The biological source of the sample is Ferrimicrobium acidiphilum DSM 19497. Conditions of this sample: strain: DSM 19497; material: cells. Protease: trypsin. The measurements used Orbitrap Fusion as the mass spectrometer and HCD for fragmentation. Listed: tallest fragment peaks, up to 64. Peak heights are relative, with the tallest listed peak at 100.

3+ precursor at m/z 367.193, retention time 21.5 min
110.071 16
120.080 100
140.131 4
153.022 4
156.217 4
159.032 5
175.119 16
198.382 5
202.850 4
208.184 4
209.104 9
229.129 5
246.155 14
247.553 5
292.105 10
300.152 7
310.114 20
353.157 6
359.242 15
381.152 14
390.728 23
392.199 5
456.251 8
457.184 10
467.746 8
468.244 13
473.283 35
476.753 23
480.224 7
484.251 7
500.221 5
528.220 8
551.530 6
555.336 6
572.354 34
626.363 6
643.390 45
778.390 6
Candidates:
1) FGDHAVNLAR [99%]
Mods: none
Elemental formula: C48H74N16O14
Calculated mass: 1098.5570 Da
Bond coverage: 8 of 9
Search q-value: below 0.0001
Species: Ferrimicrobium acidiphilum
Fragment assignments:
y1	175.119
y2	246.155
y3	359.242
y4	473.283
y5	572.354
y6	643.390
y7 2+	390.728
y9 2+	476.753
b4	457.184
b5	528.220
y2-NH3	229.129
y6-NH3	626.363
y9-H2O 2+	467.746
internal HA	209.104
internal GDH	310.114
internal GDHA	381.152
imm(H)	110.071
imm(F)	120.080